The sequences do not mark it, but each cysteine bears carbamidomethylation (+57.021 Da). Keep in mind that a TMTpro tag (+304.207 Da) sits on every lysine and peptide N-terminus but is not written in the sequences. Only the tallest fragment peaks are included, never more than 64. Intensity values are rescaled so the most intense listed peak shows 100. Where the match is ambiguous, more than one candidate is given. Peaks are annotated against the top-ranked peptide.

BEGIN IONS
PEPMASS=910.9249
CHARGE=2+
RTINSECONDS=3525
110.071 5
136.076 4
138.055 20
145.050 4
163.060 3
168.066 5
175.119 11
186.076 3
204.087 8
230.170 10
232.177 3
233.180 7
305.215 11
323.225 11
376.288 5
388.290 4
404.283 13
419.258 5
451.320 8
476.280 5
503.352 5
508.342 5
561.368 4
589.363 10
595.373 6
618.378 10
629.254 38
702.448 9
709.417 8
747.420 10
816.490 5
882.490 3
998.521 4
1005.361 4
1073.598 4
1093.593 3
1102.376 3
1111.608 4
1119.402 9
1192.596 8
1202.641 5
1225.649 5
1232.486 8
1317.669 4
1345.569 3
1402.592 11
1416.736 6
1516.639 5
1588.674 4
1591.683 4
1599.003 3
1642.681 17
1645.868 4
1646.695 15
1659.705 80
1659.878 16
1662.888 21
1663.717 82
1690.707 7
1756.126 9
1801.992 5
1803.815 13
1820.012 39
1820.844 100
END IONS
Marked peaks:
- 1820.844: parent
- 629.254: y4
- 175.119: y1
- 305.215: cleaved tag
- 1402.592: y11
- 589.363: b3
- 702.448: b4
- 1119.402: y8
- 1192.596: b8
- 1232.486: y9
- 419.258: b1
- 816.490: b5
- 476.280: b2
- 561.368: a3
- 1005.361: y7
- 136.076: imm(Y)
- 1102.376: y8-NH3
- 1345.569: y10
Possible sequences: {"NGLLNCTDCYMR": 0.99}
Mods: only the fixed ones | Chemical formula: C68[13C]7H122N20[15N]2O24S3 | Calculated mass: 1819.8340 Da | Explained intensity: 33% | Bond coverage: 7 of 11 | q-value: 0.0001 | Taxon: Rattus norvegicus

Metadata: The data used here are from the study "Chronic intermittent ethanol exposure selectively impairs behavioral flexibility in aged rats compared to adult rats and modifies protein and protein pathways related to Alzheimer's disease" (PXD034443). The sample derives from Rattus norvegicus. Sample conditions: material: hippocampus; time: aged (70 weeks old at start); tmt mix: ethanol gavage and water gavage rats; fraction: 3. Enzyme used for proteolysis: trypsin. Instrument | Q Exactive HF.